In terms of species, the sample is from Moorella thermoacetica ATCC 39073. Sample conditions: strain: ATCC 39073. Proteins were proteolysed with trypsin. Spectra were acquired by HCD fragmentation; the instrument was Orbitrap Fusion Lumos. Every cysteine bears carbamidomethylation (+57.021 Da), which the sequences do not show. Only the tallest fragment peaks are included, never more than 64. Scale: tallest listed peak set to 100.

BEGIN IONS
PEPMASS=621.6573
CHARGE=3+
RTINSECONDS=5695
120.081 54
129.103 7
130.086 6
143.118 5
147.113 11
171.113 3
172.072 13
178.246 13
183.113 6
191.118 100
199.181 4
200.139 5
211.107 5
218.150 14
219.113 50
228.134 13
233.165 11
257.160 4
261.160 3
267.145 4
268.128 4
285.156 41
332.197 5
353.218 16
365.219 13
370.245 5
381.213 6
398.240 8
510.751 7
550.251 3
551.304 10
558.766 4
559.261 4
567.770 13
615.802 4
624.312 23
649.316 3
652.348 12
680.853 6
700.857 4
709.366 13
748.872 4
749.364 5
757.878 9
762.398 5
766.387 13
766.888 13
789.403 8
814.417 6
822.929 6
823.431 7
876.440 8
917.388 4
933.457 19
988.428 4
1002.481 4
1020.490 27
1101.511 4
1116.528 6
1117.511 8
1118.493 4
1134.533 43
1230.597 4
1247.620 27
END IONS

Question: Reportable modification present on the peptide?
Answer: No.

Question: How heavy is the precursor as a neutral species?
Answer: Taking the proton mass 1.00728 off the m/z and then multiplying by 3 gives 1861.950 Da.

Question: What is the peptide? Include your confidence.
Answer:
  AFLNGLLNSGSHTWFAK (0.99)

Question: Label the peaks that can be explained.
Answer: 147.11: y1, 218.15: y2, 365.22: y3, 183.11: y3^2, 652.35: y5, 789.40: y6, 876.44: y7, 933.46: y8, 1020.49: y9, 510.75: y9^2, 1134.53: y10, 567.77: y10^2, 1247.62: y11, 624.31: y11^2, 680.85: y12^2, 709.37: y13^2, 766.39: y14^2, 822.93: y15^2, 219.11: b2, 332.20: b3, 129.10: y1-H2O, 130.09: y1-NH3, 200.14: y2-H2O, 1002.48: y9-H2O, 1116.53: y10-H2O, 1117.51: y10-NH3, 558.77: y10-H2O^2, 559.26: y10-NH3^2, 1230.60: y11-NH3, 615.80: y11-NH3^2, 700.86: y13-NH3^2, 757.88: y14-NH3^2, 191.12: a2, 143.12: internal-GL-CO, 171.11: internal-GL, 172.07: internal-NG, 228.13: internal-LN, 233.17: internal-FL-CO, 261.16: internal-FL, 285.16: internal-LNG, 398.24: internal-LNGL, 120.08: F immonium, 766.89: y14^2+i, 823.43: y15^2+i

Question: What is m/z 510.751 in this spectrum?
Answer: m/z 510.751 represents y9^2, namely the last 9 residues (SGSHTWFAK), charge 2+.